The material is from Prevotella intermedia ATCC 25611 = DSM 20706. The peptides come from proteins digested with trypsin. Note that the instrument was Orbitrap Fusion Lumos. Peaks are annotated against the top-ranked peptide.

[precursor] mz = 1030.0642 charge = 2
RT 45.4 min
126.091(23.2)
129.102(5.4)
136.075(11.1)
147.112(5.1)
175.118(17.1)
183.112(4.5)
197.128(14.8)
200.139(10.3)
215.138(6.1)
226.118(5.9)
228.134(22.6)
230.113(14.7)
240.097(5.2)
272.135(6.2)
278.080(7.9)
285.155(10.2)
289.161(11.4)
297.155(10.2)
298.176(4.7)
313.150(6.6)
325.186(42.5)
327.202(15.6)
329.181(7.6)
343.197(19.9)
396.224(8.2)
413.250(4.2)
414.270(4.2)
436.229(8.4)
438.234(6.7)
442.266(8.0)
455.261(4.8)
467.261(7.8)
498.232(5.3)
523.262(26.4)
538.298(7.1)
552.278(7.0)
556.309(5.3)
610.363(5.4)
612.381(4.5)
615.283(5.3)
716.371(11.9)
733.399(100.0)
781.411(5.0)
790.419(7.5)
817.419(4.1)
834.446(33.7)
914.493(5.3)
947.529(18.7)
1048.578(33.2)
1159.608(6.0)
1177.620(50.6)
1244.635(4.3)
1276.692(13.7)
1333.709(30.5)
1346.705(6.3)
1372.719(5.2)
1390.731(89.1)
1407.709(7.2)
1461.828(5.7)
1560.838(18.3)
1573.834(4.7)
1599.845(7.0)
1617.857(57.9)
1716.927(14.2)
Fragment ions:
  175.118 y(1)
  289.161 y(2)
  436.229 y(3)
  523.262 y(4)
  733.399 y(6)
  834.446 y(7)
  947.529 y(8)
  1048.578 y(9)
  1177.620 y(10)
  1276.692 y(11)
  1333.709 y(12)
  1390.731 y(13)
  1560.838 y(14)
  1617.857 y(15)
  1716.927 y(16)
  215.138 b(2)
  343.197 b(3)
  442.266 b(4)
  272.135 y(2)-NH3
  716.371 y(6)-NH3
  817.419 y(7)-NH3
  1159.608 y(10)-H2O
  1372.719 y(13)-H2O
  1599.845 y(15)-H2O
  197.128 b(2)-H2O
  325.186 b(3)-H2O
  414.270 a(4)
  200.139 internal-QV-CO
  228.134 internal-QV
  230.113 internal-TQ
  285.155 internal-QVG
  298.176 internal-PIS
  327.202 internal-VGK[Acetyl]
  329.181 internal-TQV
  455.261 internal-QVGK[Acetyl]
  126.091 imm. K(ac)-NH3
Top hit: ITQVGK[Acetyl]GGVETLTPISFNR (90%)
Modifications: acetylation on K6; Formula: C91H151N25O29; Calculated monoisotopic mass: 2058.1110 Da; Mass error: +1.4 ppm; Share of listed intensity explained: 82%; Measured neutral mass: 2058.114 Da; Stretches of unproven order: I1-T2, P14-I15